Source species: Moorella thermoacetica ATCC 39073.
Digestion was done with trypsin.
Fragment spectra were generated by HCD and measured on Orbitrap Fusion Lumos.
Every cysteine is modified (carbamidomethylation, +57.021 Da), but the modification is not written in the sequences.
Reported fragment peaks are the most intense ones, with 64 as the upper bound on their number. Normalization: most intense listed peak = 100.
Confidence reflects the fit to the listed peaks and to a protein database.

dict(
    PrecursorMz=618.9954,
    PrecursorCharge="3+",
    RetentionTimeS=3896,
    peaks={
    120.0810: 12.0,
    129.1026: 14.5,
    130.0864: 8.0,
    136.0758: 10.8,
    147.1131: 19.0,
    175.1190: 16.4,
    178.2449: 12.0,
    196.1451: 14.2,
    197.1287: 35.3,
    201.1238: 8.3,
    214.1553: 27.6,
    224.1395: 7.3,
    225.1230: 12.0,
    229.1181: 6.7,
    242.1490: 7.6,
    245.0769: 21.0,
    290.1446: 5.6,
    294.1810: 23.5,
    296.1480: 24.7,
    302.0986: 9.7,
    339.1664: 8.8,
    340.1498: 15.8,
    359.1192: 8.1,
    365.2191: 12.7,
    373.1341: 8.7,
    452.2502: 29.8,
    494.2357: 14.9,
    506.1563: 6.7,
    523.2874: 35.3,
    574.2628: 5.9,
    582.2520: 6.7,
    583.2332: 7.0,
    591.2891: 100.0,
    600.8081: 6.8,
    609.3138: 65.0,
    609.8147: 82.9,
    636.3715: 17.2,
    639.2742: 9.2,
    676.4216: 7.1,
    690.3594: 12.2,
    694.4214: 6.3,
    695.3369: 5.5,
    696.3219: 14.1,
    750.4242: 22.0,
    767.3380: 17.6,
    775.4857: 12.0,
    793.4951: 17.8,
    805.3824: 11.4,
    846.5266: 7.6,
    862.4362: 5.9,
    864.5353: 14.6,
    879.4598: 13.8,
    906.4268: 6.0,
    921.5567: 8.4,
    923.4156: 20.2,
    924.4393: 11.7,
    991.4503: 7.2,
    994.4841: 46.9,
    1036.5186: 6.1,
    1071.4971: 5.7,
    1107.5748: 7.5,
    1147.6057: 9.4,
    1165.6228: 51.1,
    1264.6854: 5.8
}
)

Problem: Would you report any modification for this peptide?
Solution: None.

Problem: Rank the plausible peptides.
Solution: ELVRPVVAGEDVPGFDR
Confidence: 0.99

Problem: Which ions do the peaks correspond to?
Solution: 120.08 (Imm-F); 175.12 (y1); 225.12 (b2-H2O); 290.14 (y2); 296.15 (y5++); 302.10 (int(GED)); 373.13 (int(AGED)); 494.24 (y4); 574.26 (y5-NH3); 591.29 (y5); 676.42 (b6-H2O); 690.36 (y6); 694.42 (b6); 775.49 (b7-H2O); 793.50 (b7); 805.38 (y7); 846.53 (b8-H2O); 864.54 (b8); 921.56 (b9); 991.45 (y9); 1147.61 (b11-H2O); 1165.62 (b11); 1264.69 (b12)
Looks chimeric with: QLDENLASAFK (2+), giving 147.11 (y1); 242.15 (b2); 294.18 (y2); 365.22 (y3); 452.25 (y4); 523.29 (y5); 636.37 (y6); 879.46 (y8); 994.48 (y9); 1107.57 (y10)